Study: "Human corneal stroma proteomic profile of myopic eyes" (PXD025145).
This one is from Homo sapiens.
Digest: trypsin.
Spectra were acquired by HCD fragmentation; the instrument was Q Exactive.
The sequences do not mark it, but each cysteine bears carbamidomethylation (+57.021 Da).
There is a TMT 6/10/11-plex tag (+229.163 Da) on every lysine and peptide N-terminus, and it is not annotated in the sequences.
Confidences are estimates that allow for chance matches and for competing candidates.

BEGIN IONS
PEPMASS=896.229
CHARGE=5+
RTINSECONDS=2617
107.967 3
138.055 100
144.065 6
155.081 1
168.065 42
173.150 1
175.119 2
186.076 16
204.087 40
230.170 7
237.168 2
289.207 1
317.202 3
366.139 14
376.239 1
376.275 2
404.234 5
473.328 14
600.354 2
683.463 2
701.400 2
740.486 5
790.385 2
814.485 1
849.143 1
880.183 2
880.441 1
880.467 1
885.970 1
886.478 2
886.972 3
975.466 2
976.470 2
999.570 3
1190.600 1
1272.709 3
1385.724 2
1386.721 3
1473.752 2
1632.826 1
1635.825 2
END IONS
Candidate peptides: no reliable match
Observed mass: 4476.109 Da